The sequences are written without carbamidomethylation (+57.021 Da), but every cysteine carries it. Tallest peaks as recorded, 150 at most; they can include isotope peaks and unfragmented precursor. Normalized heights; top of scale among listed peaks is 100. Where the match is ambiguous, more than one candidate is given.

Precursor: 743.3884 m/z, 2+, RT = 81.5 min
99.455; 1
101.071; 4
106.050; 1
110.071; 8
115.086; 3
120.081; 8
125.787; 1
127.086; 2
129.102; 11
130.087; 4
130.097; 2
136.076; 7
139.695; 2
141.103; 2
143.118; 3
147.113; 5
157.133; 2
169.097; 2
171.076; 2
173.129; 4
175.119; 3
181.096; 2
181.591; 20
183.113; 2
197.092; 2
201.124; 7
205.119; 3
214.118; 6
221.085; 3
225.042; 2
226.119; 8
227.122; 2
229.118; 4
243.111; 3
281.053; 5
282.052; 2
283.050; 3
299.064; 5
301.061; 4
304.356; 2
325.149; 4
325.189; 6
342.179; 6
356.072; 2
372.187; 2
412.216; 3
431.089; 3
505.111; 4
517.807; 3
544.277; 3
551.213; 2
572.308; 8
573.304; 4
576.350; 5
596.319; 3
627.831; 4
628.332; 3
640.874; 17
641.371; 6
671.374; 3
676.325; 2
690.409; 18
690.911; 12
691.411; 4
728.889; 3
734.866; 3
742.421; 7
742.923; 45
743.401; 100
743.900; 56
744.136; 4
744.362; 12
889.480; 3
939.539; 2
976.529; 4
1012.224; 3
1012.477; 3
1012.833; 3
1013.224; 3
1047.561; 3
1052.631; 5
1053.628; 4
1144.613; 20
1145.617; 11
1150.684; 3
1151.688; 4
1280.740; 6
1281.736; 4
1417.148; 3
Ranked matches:
1) VNQPASFAVSLN(-nh3)GAK: 65%
Fragment ions: Imm-Q = 101.07, Imm-F = 120.08, y(1)-H2O = 129.10, y(1)-NH3 = 130.09, y(1) = 147.11, b(2)-NH3 = 197.09, y(2)-NH3 = 201.12, b(2) = 214.12, b(3)-NH3 = 325.15, b(3) = 342.18, y(4) = 372.19, y(6) = 572.31, internal PASFAV = 573.30, y(13)-H2O²⁺ = 627.83, y(13)-H2O²⁺ M+1 = 628.33, y(7) = 671.37, p-NH3²⁺ = 734.87, y(9) = 889.48, y(10) = 976.53, y(11) = 1047.56, y(12) = 1144.61, y(12) M+1 = 1145.62

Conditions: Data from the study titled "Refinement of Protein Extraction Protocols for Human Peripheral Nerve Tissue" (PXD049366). organism=Homo sapiens. Sample conditions: material: sural nerve tissue, fresh frozen; extract: RIPA buffer then 8 M urea, Bullet Blender; dose: 4700 µg tissue. enzyme=trypsin. Setup: Orbitrap Eclipse, HCD.